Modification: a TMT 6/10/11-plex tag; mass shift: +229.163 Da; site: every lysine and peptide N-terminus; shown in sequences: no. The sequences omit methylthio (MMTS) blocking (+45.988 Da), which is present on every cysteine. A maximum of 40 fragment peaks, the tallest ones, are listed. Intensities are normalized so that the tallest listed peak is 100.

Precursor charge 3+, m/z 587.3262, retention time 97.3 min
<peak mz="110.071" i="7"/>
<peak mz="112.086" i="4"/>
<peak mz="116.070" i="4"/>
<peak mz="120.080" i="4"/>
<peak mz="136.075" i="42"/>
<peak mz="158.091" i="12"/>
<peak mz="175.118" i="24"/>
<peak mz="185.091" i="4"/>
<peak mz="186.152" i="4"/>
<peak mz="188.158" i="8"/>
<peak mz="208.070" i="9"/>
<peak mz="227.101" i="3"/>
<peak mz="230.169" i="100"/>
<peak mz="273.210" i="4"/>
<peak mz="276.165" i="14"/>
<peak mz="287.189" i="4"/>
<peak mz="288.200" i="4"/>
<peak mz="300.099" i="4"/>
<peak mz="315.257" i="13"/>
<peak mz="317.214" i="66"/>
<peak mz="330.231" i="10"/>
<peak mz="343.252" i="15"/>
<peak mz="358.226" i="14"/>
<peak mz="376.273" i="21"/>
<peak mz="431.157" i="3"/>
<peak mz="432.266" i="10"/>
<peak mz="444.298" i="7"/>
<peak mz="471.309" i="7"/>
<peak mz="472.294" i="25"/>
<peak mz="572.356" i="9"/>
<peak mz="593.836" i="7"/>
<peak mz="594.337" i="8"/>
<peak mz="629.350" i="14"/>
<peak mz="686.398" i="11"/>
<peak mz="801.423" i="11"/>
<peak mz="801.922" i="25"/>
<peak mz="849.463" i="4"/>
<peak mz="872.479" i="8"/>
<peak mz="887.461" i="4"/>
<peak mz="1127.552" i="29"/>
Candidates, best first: {"GALTGGYYDTRK": "very strong, 99%"}
PTMs: only the fixed ones | Elemental formula: C73[13C]8H128N18[15N]2O23 | Share of listed intensity explained: 56% | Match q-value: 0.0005 | Order taken from the database: Y8-D9, T10-R11
Explained peaks:
112.086  immonium R-NH3
136.075  immonium Y
230.169  cleaved tag
287.189  b1
317.214  y3^2+
330.231  a2
358.226  b2
376.273  y1
471.309  b3
572.356  b4
686.398  b6
849.463  b7
1127.552  b9

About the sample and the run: Organisms in this study: Mus musculus and Rattus norvegicus. The protease used was trypsin. Analysis was carried out on Q Exactive HF.